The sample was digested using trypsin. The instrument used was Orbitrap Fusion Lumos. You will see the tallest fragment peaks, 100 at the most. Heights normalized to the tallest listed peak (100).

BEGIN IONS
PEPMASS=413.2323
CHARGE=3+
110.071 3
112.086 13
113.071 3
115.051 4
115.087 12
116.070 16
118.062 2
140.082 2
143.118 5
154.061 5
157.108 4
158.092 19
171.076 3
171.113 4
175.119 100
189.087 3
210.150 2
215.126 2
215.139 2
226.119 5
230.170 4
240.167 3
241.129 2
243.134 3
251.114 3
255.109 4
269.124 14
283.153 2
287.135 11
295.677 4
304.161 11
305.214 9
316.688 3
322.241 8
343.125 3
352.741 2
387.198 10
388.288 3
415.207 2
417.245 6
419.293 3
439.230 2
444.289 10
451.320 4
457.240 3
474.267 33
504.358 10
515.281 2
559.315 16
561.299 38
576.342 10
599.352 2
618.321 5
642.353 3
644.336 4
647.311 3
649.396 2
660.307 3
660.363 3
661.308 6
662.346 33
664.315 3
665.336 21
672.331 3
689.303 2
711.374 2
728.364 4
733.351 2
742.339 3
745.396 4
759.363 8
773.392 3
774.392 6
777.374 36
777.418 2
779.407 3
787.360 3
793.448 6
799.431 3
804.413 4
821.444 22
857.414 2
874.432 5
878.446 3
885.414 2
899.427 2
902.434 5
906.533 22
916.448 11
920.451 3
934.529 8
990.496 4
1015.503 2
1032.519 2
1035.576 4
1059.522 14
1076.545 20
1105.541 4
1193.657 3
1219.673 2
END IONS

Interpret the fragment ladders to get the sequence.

The precursor appears at m/z 413.2323 with charge 3+; its neutral mass is 1236.675 Da.

y series, read from the C-terminus, beginning at water plus a proton (19.018):
y1 175.119: +156.101 = R
y2 304.161: +129.042 = E
y3 417.245: +113.084 = L/I
y4 474.267: +57.022 = G
y5 561.299: +87.032 = S
y6 662.346: +101.047 = T
y7 777.374: +115.028 = D
Step from the last y ion to MH+: 460.31 = R with the terminal +304.21

The b-ion series, read from the N-terminus, with a start of 1.007 (one proton):
b2 576.342: +575.335 = perhaps D + R, after taking off the terminal +304.21 (order unknown)
b? 821.444: +245.102 = perhaps M + N (order unknown)
b? 934.529: +113.085 = L/I
Whole peptide (MH+, less water) minus the last b ion: 285.14 = perhaps E + R, or V + W (order unknown)

So the match is [TMTpro]-RDTSGLER, and its mass works out to 1236.675 Da. The mass differences alone cannot distinguish L from I.

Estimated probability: 99%
Matched peaks:
R-NH3 immonium 112.086
internal-GL-CO 143.118
y1-H2O 157.108
y1-NH3 158.092
internal-TS-H2O 171.076
internal-GL 171.113
y1 175.119
internal-TS 189.087
internal-LE-CO 215.139
internal-LE 243.134
y2-NH3 287.135
y2 304.161
cleaved tag 305.214
y3 417.245
y4-NH3 457.240
y4 474.267
b2-NH3 559.315
y5 561.299
b2 576.342
y6-H2O 644.336
a3 649.396
b3-NH3 660.363
y6 662.346
y7-H2O 759.363
y7 777.374
a5 793.448
b5-NH3 804.413
b5 821.444
a6 906.533
b6 934.529